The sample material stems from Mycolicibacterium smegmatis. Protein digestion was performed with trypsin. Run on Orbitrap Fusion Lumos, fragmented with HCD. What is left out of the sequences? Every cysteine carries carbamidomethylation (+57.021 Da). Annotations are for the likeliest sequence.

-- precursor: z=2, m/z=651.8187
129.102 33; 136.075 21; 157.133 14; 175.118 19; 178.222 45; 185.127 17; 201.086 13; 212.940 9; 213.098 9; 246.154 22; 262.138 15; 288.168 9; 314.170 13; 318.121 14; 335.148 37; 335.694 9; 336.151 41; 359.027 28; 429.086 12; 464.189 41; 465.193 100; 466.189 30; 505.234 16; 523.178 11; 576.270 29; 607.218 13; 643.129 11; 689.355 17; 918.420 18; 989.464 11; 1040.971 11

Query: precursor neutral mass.
1301.623 Da, which is the difference m/z − 1.00728 multiplied by 2.

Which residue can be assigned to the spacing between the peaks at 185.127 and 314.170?
The gap equals 129.043 and corresponds to glutamate (E), which has a residue mass of 129.043.

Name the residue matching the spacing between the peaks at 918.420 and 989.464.
The step is 71.044; alanine (A) has residue mass 71.037 and matches it.

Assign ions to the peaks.
157.13 = a2; 175.12 = y1; 185.13 = b2; 246.15 = y2; 314.17 = b3; 505.23 = y5; 576.27 = y6; 689.36 = y7; 918.42 = y9; 989.46 = y10

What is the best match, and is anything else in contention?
{"LAEANDLASGDAR": "99%"}

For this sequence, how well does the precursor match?
Calculated m/z 651.8179 implies an error of +1.3 ppm.